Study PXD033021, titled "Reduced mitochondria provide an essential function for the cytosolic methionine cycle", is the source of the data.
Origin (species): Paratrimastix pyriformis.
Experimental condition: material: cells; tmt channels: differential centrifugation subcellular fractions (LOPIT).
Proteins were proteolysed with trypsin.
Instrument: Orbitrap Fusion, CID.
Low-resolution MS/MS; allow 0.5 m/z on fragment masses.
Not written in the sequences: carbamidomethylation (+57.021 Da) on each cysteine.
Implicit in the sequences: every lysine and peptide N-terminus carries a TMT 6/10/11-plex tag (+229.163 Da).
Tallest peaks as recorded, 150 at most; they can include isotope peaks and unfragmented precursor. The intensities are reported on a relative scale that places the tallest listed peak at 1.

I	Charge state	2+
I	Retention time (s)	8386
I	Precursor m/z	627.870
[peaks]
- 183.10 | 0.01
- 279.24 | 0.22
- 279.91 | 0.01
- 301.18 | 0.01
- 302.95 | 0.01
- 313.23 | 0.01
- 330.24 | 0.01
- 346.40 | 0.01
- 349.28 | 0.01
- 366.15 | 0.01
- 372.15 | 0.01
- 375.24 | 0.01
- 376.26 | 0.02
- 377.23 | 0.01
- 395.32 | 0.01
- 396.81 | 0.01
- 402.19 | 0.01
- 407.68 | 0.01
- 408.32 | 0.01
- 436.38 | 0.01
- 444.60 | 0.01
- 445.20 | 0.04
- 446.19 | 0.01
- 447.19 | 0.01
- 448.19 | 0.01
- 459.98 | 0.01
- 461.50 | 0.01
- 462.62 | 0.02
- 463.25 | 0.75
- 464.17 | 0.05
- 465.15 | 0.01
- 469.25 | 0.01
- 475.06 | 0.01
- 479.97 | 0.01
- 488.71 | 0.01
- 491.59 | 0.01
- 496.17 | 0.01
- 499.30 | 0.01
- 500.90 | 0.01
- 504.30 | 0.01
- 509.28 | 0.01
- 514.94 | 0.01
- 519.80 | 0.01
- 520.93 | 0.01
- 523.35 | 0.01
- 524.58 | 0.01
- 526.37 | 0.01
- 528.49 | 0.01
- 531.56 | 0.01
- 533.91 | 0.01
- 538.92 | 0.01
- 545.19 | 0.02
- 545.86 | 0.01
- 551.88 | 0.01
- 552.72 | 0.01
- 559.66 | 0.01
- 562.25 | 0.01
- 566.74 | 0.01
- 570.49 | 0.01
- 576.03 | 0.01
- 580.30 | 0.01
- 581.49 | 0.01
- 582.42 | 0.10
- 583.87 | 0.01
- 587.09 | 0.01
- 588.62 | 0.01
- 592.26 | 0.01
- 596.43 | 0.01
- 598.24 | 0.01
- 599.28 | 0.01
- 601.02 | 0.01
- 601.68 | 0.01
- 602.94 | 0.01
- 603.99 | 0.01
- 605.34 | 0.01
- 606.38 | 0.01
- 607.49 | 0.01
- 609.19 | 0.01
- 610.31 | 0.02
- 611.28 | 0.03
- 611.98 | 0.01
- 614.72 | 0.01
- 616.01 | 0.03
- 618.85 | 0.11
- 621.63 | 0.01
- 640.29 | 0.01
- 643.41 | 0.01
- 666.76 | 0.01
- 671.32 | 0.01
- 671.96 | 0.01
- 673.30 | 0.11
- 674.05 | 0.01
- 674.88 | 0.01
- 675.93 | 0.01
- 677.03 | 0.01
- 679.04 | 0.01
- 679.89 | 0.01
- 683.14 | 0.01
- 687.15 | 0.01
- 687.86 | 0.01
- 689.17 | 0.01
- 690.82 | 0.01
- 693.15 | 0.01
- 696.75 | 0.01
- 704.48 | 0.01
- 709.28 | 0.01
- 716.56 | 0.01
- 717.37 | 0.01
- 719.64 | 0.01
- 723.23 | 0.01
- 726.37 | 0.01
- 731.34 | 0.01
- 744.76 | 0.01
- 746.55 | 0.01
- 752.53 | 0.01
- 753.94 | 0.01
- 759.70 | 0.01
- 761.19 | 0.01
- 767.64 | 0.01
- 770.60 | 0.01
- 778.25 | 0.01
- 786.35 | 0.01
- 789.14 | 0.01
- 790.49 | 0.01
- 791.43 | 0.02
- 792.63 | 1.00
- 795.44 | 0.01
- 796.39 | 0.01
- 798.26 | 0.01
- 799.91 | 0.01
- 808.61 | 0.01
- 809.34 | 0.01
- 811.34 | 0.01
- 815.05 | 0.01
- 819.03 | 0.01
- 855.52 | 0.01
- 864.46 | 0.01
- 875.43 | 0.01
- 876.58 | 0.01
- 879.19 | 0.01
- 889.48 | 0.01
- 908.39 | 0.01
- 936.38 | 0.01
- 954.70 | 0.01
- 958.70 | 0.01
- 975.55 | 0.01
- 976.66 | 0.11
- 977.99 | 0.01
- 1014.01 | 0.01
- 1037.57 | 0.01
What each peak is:
  279.24 y2+
  463.25 y4+
  673.30 y6+
  582.42 b4+
  792.63 b6+
  976.66 b8+
  445.20 y4-H2O+
  618.85 parent-H2O++
  446.19 y4-H2O+ M+1
  464.17 y4+ M+1
Likeliest peptide: APALPIPSPY - 99%
Cleavages seen: 3 of 9
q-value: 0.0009
Source protein: Linear gramicidin synthase subunit C (PAPYR_2616, A0ABQ8UQN4)
Neutral mass: 1253.725 Da
Specificity: one end was not made by the enzyme